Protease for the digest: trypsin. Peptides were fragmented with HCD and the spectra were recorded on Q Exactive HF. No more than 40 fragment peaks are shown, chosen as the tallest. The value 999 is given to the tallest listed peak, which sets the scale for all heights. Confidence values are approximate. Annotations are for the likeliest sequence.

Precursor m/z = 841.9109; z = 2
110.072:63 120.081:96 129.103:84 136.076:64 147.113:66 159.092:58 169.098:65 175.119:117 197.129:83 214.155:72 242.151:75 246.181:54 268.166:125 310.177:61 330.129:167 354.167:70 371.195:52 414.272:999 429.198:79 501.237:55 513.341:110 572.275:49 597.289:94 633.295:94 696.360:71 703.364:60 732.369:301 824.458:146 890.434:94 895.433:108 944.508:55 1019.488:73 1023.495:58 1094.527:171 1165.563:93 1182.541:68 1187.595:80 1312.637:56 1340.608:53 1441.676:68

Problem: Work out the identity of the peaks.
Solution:
ion	m/z
y1	175.119
y6	732.369
y7	895.433
y8	1023.495
y9	1094.527
y10	1165.563
y11	1312.637
y12	1441.676
b2	242.151
b3	371.195
b3-NH3	354.167
b4-NH3	501.237
b5-NH3	572.275
a2	214.155
immonium F	120.081
immonium Y	136.076

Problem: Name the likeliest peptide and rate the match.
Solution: QLEFAAQYPPTFDR (confidence 99%)
Likely co-fragmented peptide: GIVNLNELQSSDGPLK, 2+, precursor 842.45. Ions: y1 147.113, y4 414.272, y7 703.364, y9 944.508, y11 1187.595